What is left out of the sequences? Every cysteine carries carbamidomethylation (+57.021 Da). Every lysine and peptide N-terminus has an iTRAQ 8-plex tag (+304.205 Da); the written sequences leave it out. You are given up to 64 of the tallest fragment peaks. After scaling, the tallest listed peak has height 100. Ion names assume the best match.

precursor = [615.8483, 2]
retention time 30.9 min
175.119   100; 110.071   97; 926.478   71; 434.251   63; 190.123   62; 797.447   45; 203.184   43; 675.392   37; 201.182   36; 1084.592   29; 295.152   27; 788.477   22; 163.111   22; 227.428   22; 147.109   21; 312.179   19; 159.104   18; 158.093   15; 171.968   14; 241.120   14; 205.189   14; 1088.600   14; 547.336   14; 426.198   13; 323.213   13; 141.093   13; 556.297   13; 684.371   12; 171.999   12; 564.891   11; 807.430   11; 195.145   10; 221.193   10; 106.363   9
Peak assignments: {"y1": 175.119, "imm(H)": 110.071, "b1": 434.251, "y6": 797.447, "b3": 675.392, "y2-NH3": 295.152, "b4": 788.477, "y2": 312.179, "y1-NH3": 158.093, "b2": 547.336, "y3-NH3": 426.198, "y4": 556.297, "y5": 684.371}
Sequence: EIQLMHR
Confidence: 99%
Runners-up: n/a
Molecular formula: C46[13C]7H91N16[15N]O14S
Calculated mass: 1229.6857 Da
Share of listed intensity explained: 51%
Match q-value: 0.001
Protein: LLGL scribble cell polarity complex component 2 (LLGL2, A0A452EH38)
Location: 767-773
Protein's organism: Capra hircus

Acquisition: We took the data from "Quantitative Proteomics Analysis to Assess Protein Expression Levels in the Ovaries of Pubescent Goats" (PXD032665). The specimen is from Capra hircus. Conditions of this sample: strain: Anhui white goat; material: ovary; itraq mix: prepubertal and pubertal ovaries. Peptides were generated by digestion with trypsin. The spectra were recorded on Q Exactive HF.